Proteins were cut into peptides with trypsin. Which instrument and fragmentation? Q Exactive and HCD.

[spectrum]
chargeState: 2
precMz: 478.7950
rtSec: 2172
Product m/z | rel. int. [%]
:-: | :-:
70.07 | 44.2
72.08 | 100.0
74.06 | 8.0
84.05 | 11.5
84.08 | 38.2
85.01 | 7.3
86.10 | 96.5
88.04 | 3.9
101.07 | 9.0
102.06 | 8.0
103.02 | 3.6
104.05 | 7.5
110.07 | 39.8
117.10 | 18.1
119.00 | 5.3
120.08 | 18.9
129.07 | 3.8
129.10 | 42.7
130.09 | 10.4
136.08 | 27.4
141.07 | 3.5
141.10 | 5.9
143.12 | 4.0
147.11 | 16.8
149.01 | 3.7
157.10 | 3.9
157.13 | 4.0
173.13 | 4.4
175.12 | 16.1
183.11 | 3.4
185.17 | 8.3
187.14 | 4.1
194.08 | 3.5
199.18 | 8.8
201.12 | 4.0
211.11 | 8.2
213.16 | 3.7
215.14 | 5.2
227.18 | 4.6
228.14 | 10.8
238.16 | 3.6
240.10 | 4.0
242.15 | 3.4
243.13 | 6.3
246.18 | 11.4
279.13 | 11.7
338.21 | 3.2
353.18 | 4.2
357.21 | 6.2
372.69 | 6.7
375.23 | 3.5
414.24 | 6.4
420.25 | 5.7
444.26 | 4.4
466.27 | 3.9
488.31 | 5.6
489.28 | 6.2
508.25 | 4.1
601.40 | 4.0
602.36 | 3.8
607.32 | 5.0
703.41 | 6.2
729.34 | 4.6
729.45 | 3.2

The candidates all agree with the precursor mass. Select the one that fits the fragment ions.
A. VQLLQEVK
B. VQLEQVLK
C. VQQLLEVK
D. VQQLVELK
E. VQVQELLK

Candidate C.

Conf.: secure, 99%
Ion assignments: 72.08 (V immonium); 86.10 (L/I immonium); 129.10 (y_1-18); 84.08 (K-17 immonium); 147.11 (y_1); 84.05 (E-18 immonium); 246.18 (y_2); 228.14 (b_2); 130.09 (y_1-17); 101.07 (Q immonium); 211.11 (b_2-17); 102.06 (E immonium); 357.21 (y_3-18); 420.25 (y_7-18^2); 488.31 (y_4); 601.40 (y_5); 375.23 (y_3); 729.45 (y_6)